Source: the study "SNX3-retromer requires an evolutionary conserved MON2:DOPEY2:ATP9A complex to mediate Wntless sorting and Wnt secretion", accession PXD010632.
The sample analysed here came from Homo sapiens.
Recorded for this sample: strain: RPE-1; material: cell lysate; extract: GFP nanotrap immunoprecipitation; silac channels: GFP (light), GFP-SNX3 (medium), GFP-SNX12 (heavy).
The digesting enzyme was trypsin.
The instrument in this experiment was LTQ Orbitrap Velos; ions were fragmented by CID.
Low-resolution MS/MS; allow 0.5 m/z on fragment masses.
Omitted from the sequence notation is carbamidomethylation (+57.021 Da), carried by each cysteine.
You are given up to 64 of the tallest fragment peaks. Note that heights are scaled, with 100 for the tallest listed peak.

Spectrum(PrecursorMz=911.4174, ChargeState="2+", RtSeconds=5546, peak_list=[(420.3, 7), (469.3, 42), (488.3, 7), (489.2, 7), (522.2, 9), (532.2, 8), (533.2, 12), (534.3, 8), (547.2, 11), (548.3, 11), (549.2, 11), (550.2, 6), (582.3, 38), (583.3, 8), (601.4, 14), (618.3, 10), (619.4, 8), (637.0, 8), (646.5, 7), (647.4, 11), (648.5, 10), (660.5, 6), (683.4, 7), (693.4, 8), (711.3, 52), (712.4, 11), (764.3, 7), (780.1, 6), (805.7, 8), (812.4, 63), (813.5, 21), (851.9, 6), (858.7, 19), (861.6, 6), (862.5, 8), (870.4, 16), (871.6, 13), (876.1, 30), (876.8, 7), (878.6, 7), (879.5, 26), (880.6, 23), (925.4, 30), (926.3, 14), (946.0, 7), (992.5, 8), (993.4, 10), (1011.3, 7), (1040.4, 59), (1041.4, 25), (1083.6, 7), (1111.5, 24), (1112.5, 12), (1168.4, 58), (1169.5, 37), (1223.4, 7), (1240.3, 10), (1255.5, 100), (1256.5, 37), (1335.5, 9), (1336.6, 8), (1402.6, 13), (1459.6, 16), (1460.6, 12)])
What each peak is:
b4: 420.3
y3: 469.3
y9-H2O^2: 547.2
b5-H2O: 549.2
y4: 582.3
y4+i: 583.3
a7: 683.4
y5: 711.3
y5+i: 712.4
b8-H2O: 764.3
y6: 812.4
y6+i: 813.5
y7: 925.4
y7+i: 926.3
b10-H2O: 992.5
b10-NH3: 993.4
y8: 1040.4
y8+i: 1041.4
y9 or b11: 1111.5
y10: 1168.4
y10+i: 1169.5
b12-NH3: 1223.4
y11: 1255.5
y11+i: 1256.5
b13-H2O: 1335.5
b13-H2O+i: 1336.6
y12: 1402.6
y13: 1459.6
y13+i: 1460.6
Ranking: {"M(ox)TNGFSGADLTEICQR(+6)": "near certain, 99%"}
PTMs: oxidation on M1 and a heavy SILAC label on R16; Theoretical neutral mass: 1820.8129 Da; Precursor error: +4.1 ppm; Matched intensity: 67%; Bond coverage: 10 of 15; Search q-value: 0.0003; Source protein: Transitional endoplasmic reticulum ATPase (VCP, P55072); Species: Homo sapiens; Order not fixed by the main ion series: M1-N3, G7-A8, C14-R16